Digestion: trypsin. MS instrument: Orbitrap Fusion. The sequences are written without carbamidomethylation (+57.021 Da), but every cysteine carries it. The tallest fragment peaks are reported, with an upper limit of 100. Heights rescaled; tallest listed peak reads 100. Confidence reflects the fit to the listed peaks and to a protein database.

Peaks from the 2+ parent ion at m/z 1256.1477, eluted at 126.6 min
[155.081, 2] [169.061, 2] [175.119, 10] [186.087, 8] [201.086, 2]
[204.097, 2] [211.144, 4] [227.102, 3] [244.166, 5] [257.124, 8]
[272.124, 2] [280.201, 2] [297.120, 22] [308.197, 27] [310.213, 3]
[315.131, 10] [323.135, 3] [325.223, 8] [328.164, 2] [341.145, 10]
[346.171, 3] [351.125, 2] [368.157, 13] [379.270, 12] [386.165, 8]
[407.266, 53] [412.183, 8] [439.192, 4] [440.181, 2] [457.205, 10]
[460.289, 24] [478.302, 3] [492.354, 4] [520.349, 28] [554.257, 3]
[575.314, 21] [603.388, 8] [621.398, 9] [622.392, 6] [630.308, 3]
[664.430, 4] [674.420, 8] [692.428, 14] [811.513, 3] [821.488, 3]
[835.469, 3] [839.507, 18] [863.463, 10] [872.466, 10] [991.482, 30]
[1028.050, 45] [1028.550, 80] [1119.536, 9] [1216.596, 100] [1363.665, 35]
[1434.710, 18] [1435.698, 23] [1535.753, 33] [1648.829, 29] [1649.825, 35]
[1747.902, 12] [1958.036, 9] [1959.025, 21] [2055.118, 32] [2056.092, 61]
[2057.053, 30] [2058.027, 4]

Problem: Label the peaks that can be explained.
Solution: 175.119 -> y1 +R; 460.289 -> y4 +ATL; 575.314 -> y5 +D; 991.482 -> y9; 1119.536 -> y11 +GA; 1216.596 -> y12 +P; 1363.665 -> y13 +F; 1434.710 -> y14 +A; 1535.753 -> y15 +T; 1648.829 -> y16 +L; 1747.902 -> y17 +V; 1958.036 -> y19 +PL; 1028.050 -> y20^2 +P; 315.131 -> b3 +EGQ; 386.165 -> b4 +A; 457.205 -> b5 +A; 554.257 -> b6 +P; 863.463 -> b9 +PLV; 169.061 -> b2-18; 297.120 -> b3-18; 368.157 -> b4-18; 439.192 -> b5-18; 440.181 -> b5-17; 835.469 -> a9; 155.081 -> int. PG; 186.087 -> int. GQ; 211.144 -> int. PL; 257.124 -> int. GQA; 308.197 -> int. PPL; 310.213 -> int. PLV; 328.164 -> int. GQAA; 407.266 -> int. PPLV; 520.349 -> int. PPLVL; 621.398 -> int. PPLVLT; 1028.550 -> y20^2 isotope; 1649.825 -> y16 isotope; 1959.025 -> y19 isotope

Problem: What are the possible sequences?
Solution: EGQAAPPLVLTAFPGAPGFDDATLR
Certainty: 99%
Competing matches: n/a

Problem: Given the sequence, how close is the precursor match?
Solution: The mass error is +0.1 ppm, as the calculated m/z is 1256.1475.

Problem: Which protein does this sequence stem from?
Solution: Periplasmic protein thiol:disulfide oxidoreductases, DsbE subfamily (SPO2314, Q5LR18, Ruegeria pomeroyi), residues 39 to 63.